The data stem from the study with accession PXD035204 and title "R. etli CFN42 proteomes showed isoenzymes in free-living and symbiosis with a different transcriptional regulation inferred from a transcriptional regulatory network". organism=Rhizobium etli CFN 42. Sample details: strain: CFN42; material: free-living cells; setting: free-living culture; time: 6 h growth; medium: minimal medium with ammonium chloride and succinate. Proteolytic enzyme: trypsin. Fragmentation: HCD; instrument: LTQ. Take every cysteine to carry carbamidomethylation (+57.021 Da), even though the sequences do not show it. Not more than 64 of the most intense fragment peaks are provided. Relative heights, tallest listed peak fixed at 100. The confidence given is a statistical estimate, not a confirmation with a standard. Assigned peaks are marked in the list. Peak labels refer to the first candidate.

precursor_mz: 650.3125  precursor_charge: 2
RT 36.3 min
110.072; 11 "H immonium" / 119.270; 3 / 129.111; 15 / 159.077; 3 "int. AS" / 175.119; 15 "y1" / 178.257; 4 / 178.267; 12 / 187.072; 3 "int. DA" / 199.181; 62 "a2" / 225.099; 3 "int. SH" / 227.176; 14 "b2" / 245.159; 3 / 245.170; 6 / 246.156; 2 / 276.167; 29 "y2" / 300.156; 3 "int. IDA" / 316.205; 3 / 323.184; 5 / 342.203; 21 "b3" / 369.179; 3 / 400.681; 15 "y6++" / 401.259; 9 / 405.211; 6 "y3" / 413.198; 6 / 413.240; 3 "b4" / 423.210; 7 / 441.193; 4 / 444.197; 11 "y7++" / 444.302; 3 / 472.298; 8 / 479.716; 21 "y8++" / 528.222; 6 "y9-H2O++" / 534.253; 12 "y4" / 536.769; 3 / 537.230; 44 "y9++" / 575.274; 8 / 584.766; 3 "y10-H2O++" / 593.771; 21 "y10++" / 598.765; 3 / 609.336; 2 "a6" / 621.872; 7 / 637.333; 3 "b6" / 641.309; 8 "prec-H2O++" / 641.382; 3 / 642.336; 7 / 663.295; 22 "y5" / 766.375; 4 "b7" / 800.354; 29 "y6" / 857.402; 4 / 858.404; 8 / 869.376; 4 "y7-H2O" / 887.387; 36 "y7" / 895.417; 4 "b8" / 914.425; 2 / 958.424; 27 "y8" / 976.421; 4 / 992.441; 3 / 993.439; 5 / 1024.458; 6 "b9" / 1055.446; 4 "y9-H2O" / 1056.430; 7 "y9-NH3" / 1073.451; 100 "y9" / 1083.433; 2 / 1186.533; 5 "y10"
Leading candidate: LIDASHEEETR (prob. 99%)
Modified residues: none | Chemical formula: C53H86N16O22 | Monoisotopic mass: 1298.6103 Da | Precursor error: +0.1 ppm | Bond coverage: 10 of 10 | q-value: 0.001 | From protein: Ribonuclease E (rne, Q2K9P2) | Residues: 6-16 | Taxon: Rhizobium etli | Order not shown by the fragments: none